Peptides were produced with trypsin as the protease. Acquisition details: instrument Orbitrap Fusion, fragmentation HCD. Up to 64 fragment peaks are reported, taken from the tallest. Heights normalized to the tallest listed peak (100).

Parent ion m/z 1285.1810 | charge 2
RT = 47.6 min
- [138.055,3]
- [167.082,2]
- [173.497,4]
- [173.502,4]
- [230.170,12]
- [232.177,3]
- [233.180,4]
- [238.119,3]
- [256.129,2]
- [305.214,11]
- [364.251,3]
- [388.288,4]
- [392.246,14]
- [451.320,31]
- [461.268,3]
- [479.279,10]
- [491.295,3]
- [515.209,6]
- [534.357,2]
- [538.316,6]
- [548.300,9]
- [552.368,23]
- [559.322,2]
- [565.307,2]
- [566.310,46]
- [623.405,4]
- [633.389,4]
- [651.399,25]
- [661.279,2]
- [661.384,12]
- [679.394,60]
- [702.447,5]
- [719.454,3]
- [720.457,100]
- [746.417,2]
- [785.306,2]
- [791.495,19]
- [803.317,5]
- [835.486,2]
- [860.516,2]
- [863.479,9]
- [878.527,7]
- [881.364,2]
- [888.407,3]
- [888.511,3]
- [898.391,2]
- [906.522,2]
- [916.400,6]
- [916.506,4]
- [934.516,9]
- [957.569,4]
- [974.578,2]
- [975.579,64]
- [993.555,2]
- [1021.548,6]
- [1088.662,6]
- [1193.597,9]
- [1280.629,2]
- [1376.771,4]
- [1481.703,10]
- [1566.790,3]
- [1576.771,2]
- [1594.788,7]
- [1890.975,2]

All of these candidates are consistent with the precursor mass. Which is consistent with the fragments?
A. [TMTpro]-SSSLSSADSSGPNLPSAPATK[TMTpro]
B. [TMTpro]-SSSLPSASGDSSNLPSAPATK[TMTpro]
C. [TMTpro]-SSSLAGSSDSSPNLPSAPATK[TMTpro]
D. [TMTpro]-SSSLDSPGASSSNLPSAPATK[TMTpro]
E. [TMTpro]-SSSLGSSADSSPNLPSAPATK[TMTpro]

B. The matched b and y ions number 15 for A, 21 for B, 15 for C, 18 for D and 15 for E.

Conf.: firm
Assigned peaks: int(PSA-H2O) 238.119, int(PSA) 256.129, cleaved tag 305.214, a1 364.251, b1 392.246, y1 451.320, b2-H2O 461.268, b2 479.279, int(PSASGD) 515.209, y2-H2O 534.357, a3 538.316, b3-H2O 548.300, y2 552.368, b3 566.310, y3 623.405, a4 651.399, b4-H2O 661.384, b4 679.394, y4-H2O 702.447, y4 720.457, y5 791.495, a6 835.486, y6-H2O 860.516, b6 863.479, y6 878.527, a7 906.522, b7-H2O 916.506, b7 934.516, y7-H2O 957.569, y7 975.579, a8 993.555, b8 1021.548, y8 1088.662, b10 1193.597, b11 1280.629, y11 1376.771, b13 1481.703, a14 1566.790, b14-H2O 1576.771, b14 1594.788, y17 1890.975